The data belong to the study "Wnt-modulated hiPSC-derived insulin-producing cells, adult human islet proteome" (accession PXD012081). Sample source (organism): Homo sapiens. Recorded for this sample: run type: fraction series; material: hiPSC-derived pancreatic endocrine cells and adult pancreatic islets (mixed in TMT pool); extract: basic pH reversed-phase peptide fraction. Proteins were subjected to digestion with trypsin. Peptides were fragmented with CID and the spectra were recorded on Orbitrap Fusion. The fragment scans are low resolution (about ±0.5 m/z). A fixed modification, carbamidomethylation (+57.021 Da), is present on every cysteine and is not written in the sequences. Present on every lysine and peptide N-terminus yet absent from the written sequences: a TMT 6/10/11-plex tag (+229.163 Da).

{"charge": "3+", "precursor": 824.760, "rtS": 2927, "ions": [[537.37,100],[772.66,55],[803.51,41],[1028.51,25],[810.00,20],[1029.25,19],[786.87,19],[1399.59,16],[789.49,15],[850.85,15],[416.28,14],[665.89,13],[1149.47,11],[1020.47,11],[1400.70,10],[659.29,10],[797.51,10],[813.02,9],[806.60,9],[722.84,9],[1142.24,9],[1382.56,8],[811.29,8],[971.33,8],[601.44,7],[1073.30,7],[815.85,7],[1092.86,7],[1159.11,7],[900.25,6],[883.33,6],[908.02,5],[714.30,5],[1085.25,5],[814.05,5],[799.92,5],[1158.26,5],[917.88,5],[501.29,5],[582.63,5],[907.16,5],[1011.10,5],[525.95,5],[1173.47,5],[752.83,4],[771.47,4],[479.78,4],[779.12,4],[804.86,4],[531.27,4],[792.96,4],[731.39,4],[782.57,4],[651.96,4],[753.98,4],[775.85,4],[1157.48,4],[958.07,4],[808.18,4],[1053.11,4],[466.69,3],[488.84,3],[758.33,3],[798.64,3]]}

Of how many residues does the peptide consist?
Its length is 18 residues.

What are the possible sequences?
ERTQTLDQENQQLQDQLR
Confidence: 0.99

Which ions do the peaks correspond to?
416.28: y3 +QLR | 531.27: y4 +D | 659.29: y5 +Q | 772.66: y6 +L | 1028.51: y8 +QQ | 1399.59: y11 +QEN | 479.78: b6^2 | 537.37: b7^2 +D | 601.44: b8^2 +Q | 665.89: b9^2 +E | 722.84: b10^2 +N | 786.87: b11^2 +Q | 850.85: b12^2 +Q | 1029.25: b15^2 +LQD | 1149.47: b17^2 +QL | 1382.56: y11-NH3 | 1020.47: b15-NH3^2 or b15-H2O^2 | 1400.70: y11 M+1